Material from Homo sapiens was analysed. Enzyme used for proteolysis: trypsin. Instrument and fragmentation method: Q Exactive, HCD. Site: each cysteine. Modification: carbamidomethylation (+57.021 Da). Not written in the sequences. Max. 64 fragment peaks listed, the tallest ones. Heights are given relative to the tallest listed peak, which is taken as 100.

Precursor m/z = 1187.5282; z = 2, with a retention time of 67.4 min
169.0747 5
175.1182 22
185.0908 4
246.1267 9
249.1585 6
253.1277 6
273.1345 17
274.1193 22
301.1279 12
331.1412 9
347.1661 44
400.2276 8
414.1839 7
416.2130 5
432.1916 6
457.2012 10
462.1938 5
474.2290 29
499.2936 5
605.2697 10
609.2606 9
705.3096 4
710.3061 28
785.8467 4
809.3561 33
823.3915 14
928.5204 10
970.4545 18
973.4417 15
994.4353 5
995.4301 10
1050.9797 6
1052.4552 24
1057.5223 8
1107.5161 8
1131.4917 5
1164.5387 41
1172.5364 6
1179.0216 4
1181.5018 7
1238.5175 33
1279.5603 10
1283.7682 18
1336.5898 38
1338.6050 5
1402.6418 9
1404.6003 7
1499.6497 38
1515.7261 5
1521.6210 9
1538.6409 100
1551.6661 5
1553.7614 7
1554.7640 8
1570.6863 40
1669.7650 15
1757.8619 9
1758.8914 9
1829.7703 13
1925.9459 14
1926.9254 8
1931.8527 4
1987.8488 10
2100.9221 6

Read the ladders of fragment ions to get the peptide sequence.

The neutral mass is 2373.042 Da for the 2+ precursor at m/z 1187.5282.

The y ladder begins at 19.018 (water plus a proton) and is read from the C-terminus:
y1 175.1182: +156.1004 = R
y3 347.1661: +172.0479 = possibly D + G
y4 462.1938: +115.0277 = D
y5 609.2606: +147.0668 = F
y6 710.3061: +101.0455 = T
y7 823.3915: +113.0854 = L/I
y8 970.4545: +147.0630 = F
y9 1107.5161: +137.0616 = H
y10 1164.5387: +57.0226 = G
y11 1279.5603: +115.0216 = D
y12 1336.5898: +57.0295 = G
y13 1499.6497: +163.0599 = Y
y14 1570.6863: +71.0366 = A
y15 1669.7650: +99.0787 = V
y 1987.8488: +318.0838 = an unresolved gap
y 2100.9221: +113.0733 = L/I
How far from the last y ion to MH+? 273.13 = possibly C(+57.02) + L/I, or S + W

In the b series, reading runs from the N-terminus and begins at a proton (1.007):
b2 274.1193: +273.1120 = possibly C(+57.02) + L/I, or S + W
b 705.3096: +431.1903 = an unresolved gap
b 1404.6003: +699.2907 = an unresolved gap
b 1551.6661: +147.0658 = F

The steps fix (273.1120 Da)L(318.0838 Da)VAYGDGHFLTFD(172.0479 Da)R, where a mass stands for residues that they leave open. L stands for leucine or isoleucine, which have the same mass.

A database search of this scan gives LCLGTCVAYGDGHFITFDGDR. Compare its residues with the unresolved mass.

- LC[Carbamidomethyl]: calculated 273.115, observed 273.1120
- GTC[Carbamidomethyl]: calculated 318.100, observed 318.0838
- GD: calculated 172.048, observed 172.0479
The peptide's calculated mass is 2373.052 Da.

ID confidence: confident
Assignments: y1 175.12, a2 246.13, b2 274.12, internal CLG 331.14, y3 347.17, internal CLGT 432.19, y4 462.19, y5 609.26, b6 705.31, y6 710.31, y14++ 785.85, y7 823.39, y8 970.45, y18++ 994.44, y19++ 1050.98, y9 1107.52, y10 1164.54, p-NH3++ 1179.02, y11 1279.56, y12 1336.59, b13 1404.60, y13 1499.65, b14 1551.67, y14 1570.69, y15 1669.77, y16 1829.77, y18 1987.85, y19 2100.92